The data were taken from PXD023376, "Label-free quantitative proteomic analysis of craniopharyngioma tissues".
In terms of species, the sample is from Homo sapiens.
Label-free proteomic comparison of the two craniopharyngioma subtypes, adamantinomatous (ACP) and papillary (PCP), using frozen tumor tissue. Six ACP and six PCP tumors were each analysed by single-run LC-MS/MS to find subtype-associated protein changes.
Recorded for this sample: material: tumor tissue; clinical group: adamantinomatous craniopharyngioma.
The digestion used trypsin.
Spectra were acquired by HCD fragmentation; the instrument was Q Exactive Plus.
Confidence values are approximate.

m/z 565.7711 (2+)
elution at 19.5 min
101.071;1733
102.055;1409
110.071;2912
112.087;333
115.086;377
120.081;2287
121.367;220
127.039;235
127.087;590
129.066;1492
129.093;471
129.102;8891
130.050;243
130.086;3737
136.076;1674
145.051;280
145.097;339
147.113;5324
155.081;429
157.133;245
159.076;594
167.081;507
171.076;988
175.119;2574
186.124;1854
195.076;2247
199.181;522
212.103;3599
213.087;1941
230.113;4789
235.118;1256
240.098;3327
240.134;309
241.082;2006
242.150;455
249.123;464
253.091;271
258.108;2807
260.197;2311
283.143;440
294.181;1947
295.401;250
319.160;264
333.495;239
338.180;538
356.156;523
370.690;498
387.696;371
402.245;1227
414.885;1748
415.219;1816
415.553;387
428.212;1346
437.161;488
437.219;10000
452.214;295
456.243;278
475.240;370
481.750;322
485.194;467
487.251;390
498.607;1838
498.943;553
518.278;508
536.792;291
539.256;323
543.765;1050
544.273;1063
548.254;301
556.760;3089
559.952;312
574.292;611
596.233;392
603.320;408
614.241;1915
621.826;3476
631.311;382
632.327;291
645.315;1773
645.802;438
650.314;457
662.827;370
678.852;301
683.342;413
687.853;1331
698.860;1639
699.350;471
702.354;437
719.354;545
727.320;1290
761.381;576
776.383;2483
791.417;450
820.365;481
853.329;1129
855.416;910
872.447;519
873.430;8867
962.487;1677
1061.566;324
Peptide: QEPGSNEEIK
Confidence: firm, 99%
Alternative assignments: n/a
Molecular formula: C46H75N13O20
Monoisotopic mass: 1129.5251 Da
Precursor error: +2.2 ppm
Explained intensity: 52%
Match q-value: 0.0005
Species: Homo sapiens
Fragment matches:
- 147.113: y1
- 260.197: y2
- 518.278: y4
- 632.327: y5
- 719.354: y6
- 776.383: y7
- 873.430: y8
- 437.219: y8(2+)
- 258.108: b2
- 129.102: y1-18
- 130.086: y1-17
- 855.416: y8-18
- 428.212: y8-18(2+)
- 240.098: b2-18
- 241.082: b2-17
- 596.233: b6-17
- 853.329: b8-18
- 101.071: a1
- 230.113: a2
- 556.760: parent-18(2+)
- 127.087: PG-28 internal
- 155.081: PG internal
- 356.156: PGSN internal
- 614.241: PGSNEE internal
- 102.055: E immonium